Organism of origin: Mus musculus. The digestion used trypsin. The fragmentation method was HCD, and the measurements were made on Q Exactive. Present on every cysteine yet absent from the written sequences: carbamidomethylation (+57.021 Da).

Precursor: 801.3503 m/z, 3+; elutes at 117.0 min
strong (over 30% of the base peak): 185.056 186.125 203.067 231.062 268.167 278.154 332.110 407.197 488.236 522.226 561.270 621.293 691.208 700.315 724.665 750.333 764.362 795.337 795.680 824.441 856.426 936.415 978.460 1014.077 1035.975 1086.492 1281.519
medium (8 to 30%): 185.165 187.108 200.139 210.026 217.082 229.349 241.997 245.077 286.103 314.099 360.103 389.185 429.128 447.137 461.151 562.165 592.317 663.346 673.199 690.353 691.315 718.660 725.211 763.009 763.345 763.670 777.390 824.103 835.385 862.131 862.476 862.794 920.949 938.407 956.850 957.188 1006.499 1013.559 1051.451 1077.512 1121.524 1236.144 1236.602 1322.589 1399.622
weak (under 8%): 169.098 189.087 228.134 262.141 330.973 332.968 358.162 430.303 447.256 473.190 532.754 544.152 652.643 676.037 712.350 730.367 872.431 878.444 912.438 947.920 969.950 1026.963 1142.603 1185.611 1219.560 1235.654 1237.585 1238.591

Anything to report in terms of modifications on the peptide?
No, nothing to report.

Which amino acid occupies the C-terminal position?
K, that is, lysine.

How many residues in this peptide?
The peptide has 20 residues.

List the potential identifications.
DDTDDEIAKYDGKWEVDEMK, confident

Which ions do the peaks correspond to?
278.15	y2
407.20	y3
522.23	y4
621.29	y5
750.33	y6
936.42	y7
532.75	y8++
1121.52	y9
561.27	y9++
1399.62	y11
700.32	y11++
764.36	y12++
856.43	y14++
920.95	y15++
978.46	y16++
1035.98	y17++
1086.49	y18++
724.67	y18+++
763.01	y19+++
231.06	b2
332.11	b3
447.14	b4
562.17	b5
691.21	b6
1281.52	b11
389.19	y3-H2O
691.32	y11-H2O++
912.44	y15-NH3++
969.95	y16-NH3++
1026.96	y17-H2O++
314.10	b3-H2O
429.13	b4-H2O
544.15	b5-H2O
673.20	b6-H2O
203.07	a2
795.68	prec-NH3+++
186.13	int(GK)
189.09	int(DT-CO)
200.14	int(AK)
217.08	int(DT)
245.08	int(DE)
358.16	int(DEI)
360.10	int(DDE)
461.15	int(TDDE)
473.19	int(DDEI)
763.35	y19+++ isotope